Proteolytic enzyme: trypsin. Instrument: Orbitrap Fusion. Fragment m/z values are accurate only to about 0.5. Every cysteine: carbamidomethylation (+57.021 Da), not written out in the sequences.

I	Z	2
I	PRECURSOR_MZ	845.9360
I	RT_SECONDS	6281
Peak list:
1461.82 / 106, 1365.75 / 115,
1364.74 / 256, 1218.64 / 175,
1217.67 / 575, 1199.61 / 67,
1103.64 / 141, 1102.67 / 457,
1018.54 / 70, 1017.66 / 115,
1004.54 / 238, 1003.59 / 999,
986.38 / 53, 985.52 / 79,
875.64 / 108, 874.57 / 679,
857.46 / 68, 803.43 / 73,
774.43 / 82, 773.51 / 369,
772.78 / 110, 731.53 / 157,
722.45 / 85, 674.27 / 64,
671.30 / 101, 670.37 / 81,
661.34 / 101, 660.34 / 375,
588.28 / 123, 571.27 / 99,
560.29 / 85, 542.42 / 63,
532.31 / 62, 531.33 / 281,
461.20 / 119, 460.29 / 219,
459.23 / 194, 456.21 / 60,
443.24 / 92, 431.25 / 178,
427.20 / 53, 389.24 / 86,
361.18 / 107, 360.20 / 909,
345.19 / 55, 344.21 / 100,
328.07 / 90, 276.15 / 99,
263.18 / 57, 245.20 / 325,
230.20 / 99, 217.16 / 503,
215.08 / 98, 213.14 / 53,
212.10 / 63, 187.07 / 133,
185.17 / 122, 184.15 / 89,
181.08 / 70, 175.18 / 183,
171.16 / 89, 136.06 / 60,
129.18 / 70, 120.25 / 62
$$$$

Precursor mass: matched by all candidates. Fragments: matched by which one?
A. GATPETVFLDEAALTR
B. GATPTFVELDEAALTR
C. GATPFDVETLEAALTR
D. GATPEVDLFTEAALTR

C
Matched b and y fragment ions: 13 for A, 14 for B, 16 for C and 13 for D.

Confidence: 0.99
Fragment assignments: 1003.59 = y9, 874.57 = y8, 1217.67 = y11, 1102.67 = y10, 660.34 = y6, 773.51 = y7, 531.33 = y5, 1364.74 = y12, 1004.54 = y9 iso1, 460.29 = y4, 175.18 = y1, 1218.64 = y11 iso1, 731.53 = y13++, 1103.64 = y10 iso1, 1365.75 = y12 iso1, 875.64 = y8 iso1, 1461.82 = y13, 661.34 = y6 iso1, 671.30 = b7-NH3, 571.27 = b6-H2O, 230.20 = b3, 276.15 = y2, 443.24 = y4-NH3, 389.24 = y3, 722.45 = y13-H2O++, 774.43 = y7 iso1, 670.37 = b7-H2O, 985.52 = y9-H2O, 129.18 = b2, 857.46 = y8-NH3, 1199.61 = y11-H2O, 212.10 = b3-H2O, 120.25 = Imm-F, 532.31 = y5 iso1, 456.21 = b5-H2O, 986.38 = y9-H2O iso1